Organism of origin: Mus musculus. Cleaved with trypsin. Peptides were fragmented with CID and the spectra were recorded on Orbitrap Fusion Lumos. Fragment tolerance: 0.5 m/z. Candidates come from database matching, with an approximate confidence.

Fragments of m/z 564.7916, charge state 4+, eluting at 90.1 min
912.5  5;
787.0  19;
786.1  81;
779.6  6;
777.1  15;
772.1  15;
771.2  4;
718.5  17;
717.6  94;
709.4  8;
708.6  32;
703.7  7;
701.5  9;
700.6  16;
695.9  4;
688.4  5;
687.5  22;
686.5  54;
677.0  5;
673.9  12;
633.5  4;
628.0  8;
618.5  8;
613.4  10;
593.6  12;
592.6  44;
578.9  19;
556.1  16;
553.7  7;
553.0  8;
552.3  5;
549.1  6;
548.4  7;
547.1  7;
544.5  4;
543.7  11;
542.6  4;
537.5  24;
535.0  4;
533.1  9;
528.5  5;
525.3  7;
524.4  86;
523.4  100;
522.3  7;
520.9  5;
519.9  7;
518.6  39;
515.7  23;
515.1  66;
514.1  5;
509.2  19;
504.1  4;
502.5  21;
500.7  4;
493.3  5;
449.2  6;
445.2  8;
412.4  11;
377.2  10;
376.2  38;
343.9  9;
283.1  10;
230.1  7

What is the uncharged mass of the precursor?
Computed: 2255.137 Da. Method: (m/z − 1.00728) × 4.

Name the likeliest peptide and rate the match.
{"[+229.1629]-QSPASPDRDYSHYFK[+229.1629]": "99%"}

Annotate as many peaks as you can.
343.9 (y(3)^2), 376.2 (y(1)), 377.2 (y(1) iso1), 412.4 (y(4)^2), 445.2 (b(2)), 523.4 (y(2)), 535.0 (b(8)^2), 537.5 (y(6)^2), 578.9 (b(13)^3), 592.6 (b(9)^2), 613.4 (b(4)), 673.9 (b(10)^2), 686.5 (y(3)), 687.5 (y(3) iso1), 700.6 (b(5)), 701.5 (b(5) iso1), 708.6 (b(11)-H2O^2), 717.6 (b(11)^2), 777.1 (b(12)-H2O^2), 786.1 (b(12)^2), 912.5 (b(7))

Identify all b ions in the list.
b2, b4, b5, b7, b8, b9, b10, b11, b12 and b13.

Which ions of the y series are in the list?
y1, y2, y3, y4 and y6.